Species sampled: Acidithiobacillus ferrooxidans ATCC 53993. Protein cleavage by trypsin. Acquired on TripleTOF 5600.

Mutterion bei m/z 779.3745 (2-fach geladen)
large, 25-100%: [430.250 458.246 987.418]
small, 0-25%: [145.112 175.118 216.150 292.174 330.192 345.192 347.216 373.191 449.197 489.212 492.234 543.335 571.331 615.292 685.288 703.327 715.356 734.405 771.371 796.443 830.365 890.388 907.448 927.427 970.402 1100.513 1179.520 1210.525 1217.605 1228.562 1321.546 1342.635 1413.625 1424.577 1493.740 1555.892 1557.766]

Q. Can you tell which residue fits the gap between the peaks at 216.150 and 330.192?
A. A gap of 114.042 fits asparagine (N), residue mass 114.043.

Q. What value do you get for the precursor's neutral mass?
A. Neutral mass = 2 × (m/z − 1.00728) = 1556.734 Da.

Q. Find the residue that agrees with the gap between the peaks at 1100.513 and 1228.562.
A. The match is glutamine (Q): gap 128.049, residue mass 128.059.

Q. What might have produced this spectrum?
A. [iTRAQ4plex]-ANQIPAGFC[Methylthio]YQR
How sure: near certain

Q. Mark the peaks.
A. y8 (987.42), b3 (458.25), a3 (430.25), b4 (571.33), b2 (330.19), y8-NH3 (970.40), y9 (1100.51), y10 (1228.56), b1 (216.15), a4 (543.34), y1 (175.12), b7 (796.44)

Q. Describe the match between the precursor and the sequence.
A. Calc. m/z 779.3748, error -0.3 ppm.